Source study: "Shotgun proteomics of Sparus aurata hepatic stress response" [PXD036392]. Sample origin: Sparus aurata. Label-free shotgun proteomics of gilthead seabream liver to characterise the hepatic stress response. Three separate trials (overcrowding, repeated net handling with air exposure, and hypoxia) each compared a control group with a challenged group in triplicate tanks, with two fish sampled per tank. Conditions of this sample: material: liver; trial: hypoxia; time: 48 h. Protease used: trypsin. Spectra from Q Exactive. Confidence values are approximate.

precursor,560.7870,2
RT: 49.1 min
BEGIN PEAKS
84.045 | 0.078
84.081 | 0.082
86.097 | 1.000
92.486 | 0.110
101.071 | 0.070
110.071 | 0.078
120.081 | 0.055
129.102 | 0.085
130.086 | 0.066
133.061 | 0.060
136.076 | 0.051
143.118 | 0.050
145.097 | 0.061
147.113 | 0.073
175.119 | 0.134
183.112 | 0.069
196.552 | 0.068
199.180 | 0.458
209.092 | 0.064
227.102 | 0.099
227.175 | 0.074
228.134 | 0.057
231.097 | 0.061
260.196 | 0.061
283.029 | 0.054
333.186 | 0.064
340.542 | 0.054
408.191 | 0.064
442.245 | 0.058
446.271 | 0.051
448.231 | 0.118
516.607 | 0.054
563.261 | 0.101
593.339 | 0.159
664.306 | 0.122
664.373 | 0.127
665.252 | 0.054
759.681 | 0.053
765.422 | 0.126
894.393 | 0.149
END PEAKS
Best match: LLTETDC[Carbamidomethyl]LR
Confidence: confident, 99%
Not ruled out: none close
Elemental formula: C46H81N13O17S | Calculated monoisotopic mass: 1119.5594 Da | Precursor error: +0.0 ppm | Intensity explained: 51% | Bond coverage: 5 of 8 | Organism: Sparus aurata | Precursor neutral mass: 1119.559 Da
Identified fragments: 84.045 -> imm. E-H2O, 86.097 -> imm. L/I, 175.119 -> y1, 199.180 -> a2, 227.175 -> b2, 231.097 -> int(TE), 448.231 -> y3, 563.261 -> y4, 664.306 -> y5, 894.393 -> y7